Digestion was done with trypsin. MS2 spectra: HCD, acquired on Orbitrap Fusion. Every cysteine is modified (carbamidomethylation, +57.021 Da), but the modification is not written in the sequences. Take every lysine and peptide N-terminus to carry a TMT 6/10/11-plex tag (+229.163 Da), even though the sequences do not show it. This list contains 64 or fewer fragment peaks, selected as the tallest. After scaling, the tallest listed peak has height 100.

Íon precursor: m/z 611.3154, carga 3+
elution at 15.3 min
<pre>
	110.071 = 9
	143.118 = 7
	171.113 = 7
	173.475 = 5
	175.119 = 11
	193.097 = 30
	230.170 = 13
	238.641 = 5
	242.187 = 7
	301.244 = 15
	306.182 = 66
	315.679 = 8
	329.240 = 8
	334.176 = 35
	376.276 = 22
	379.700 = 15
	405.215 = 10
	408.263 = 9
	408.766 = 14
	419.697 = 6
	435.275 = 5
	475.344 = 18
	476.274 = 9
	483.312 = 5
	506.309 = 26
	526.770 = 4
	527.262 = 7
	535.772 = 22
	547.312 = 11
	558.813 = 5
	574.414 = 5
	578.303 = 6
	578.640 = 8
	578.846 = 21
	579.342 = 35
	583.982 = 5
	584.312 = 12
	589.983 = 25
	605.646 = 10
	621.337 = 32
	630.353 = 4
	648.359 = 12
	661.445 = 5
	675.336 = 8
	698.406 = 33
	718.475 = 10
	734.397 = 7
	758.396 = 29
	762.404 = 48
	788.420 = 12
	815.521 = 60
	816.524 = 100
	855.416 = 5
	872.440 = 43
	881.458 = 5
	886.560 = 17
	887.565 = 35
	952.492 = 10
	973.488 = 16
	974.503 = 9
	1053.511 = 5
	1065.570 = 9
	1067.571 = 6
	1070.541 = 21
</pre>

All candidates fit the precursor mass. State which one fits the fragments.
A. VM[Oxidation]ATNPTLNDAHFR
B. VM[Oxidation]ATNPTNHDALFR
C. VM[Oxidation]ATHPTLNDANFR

Chosen: B (VM[Oxidation]ATNPTNHDALFR).

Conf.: 99%
Fragment assignments:
110.071 → Imm-H
175.119 → y1
230.170 → intact tag
301.244 → a1
329.240 → b1
379.700 → y6++
435.275 → y3
476.274 → b2
483.312 → b3-CH4SO
506.309 → y4
526.770 → y9-H2O++
527.262 → y9-NH3++
535.772 → y9++
547.312 → b3
589.983 → precursor-CH4SO+++
605.646 → precursor-NH3+++
621.337 → y5
630.353 → b4-H2O
648.359 → b4
698.406 → b5-CH4SO
758.396 → y6
762.404 → b5
855.416 → y7-NH3
872.440 → y7
973.488 → y8
1053.511 → y9-NH3
1070.541 → y9